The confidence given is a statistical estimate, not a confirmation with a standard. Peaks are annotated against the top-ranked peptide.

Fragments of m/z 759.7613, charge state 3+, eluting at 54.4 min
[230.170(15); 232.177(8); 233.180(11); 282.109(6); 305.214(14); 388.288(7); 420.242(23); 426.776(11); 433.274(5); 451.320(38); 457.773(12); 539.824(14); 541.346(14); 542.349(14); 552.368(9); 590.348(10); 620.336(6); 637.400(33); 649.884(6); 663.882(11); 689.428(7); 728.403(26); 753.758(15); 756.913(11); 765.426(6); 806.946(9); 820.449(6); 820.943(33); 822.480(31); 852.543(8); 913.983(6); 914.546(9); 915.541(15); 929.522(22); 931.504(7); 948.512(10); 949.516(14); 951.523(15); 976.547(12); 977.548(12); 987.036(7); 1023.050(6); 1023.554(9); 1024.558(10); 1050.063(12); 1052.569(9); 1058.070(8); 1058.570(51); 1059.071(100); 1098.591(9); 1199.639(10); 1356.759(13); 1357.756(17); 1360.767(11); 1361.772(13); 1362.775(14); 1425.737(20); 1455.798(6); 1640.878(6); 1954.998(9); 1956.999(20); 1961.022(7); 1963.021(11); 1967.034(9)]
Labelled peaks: 451.320: y1+ +K(tmtpro), 637.400: y2+ +W, 822.480: y4+ +GQ, 951.523: y5+ +E, 1098.591: y6+ +F, 1199.639: y7+ +T, 1425.737: y9+ +PE, 929.522: y10++ +K(tmtpro), 420.242: b1+ +(tmtpro)-D, 852.543: b2+ +K(tmtpro), 426.776: b2++, 539.824: b4++ +PE, 590.348: b5++ +T, 663.882: b6++ +F, 1455.798: b7+ +E, 728.403: b7++, 756.913: b8++ +G, 1640.878: b9+ +Q, 820.943: b9++, 913.983: b10++ +W, 753.758: prec-H2O+++, 305.214: tag ion
Plausible peptides:
* (tmtpro)-DK(tmtpro)PETFEGQWK(tmtpro)	0.99
Formula: C86[13C]21H164N18[15N]6O29; Theoretical neutral mass: 2276.2623 Da; Share of listed intensity explained: 40%; Bond coverage: 9 of 10; From protein: Methylsterol monooxygenase 1 (Msmo1, Q9CRA4); Location: 86-96; Residues the ladder does not order: P3-E4

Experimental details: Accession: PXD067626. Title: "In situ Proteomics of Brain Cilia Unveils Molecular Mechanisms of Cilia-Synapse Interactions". The sample comes from Mus musculus. Experimental condition: extract: streptavidin-enriched biotinylated proteins; fraction: fraction 6. Enzymatic digestion was performed using trypsin. The method of fragmentation was HCD.